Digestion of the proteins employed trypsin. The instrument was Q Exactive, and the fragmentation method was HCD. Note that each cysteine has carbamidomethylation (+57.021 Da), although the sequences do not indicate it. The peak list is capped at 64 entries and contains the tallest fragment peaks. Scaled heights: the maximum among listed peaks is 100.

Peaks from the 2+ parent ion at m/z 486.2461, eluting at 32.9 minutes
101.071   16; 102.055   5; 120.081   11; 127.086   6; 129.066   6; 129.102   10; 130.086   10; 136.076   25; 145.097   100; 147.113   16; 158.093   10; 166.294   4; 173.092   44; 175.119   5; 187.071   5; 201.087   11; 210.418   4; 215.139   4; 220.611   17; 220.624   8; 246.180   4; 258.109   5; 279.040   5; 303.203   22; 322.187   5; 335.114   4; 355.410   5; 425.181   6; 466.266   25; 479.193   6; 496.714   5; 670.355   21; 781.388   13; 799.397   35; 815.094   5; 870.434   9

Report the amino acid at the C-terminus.
It is lysine (K).

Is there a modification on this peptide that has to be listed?
Negative.

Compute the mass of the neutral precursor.
970.478 Da. Working: subtract the proton mass 1.00728 from the m/z, then multiply by 2.

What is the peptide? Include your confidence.
TAEGFYGVK
Match confidence: 0.99

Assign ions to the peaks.
102.055 [imm. E]; 120.081 [imm. F]; 129.102 [y1-H2O]; 130.086 [y1-NH3]; 136.076 [imm. Y]; 145.097 [a2]; 147.113 [y1]; 173.092 [b2]; 187.071 [int. EG]; 201.087 [int. AE]; 246.180 [y2]; 258.109 [int. AEG]; 303.203 [y3]; 425.181 [int. GFYG]; 466.266 [y4]; 670.355 [y6]; 781.388 [y7-H2O]; 799.397 [y7]; 870.434 [y8]

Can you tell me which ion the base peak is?
m/z 145.097 is assigned as a2, that is, the first 2 residues (TA), charge 1+, minus CO.

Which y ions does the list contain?
y1, y2, y3, y4, y6, y7 and y8.

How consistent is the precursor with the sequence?
Calculation gives m/z 486.2453, hence an error of +1.7 ppm.